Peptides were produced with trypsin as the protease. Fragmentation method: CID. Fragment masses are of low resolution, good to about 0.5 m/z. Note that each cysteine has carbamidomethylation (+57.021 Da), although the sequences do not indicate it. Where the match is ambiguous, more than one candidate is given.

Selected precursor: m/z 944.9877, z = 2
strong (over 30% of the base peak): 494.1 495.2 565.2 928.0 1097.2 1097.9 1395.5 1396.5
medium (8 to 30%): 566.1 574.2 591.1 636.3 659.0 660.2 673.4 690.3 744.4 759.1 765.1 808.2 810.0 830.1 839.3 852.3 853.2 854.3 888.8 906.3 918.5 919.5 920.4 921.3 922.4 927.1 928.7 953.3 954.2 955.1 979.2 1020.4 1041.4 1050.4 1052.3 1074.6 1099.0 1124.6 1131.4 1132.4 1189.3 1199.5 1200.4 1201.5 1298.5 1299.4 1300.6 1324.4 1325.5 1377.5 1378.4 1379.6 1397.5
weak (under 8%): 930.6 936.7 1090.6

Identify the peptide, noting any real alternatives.
VTYNIVFVTSEAAPYSK - very strong, 99%

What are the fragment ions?
494.1 → y4
565.2 → y5
636.3 → y6
765.1 → y7
852.3 → y8
953.3 → y9
1052.3 → y10
1199.5 → y11
1298.5 → y12
591.1 → b5
690.3 → b6
1124.6 → b10
1395.5 → b13
574.2 → b5-NH3
1020.4 → b9-NH3
1377.5 → b13-H2O
936.7 → p-NH3^2
495.2 → y4 iso1
566.1 → y5 iso1
954.2 → y9 iso1
1396.5 → b13 iso1

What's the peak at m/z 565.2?
m/z 565.2 is y5: the last 5 residues (APYSK), charge 1+.

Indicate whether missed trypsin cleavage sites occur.
No site was missed.

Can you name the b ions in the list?
b5, b6, b10 and b13.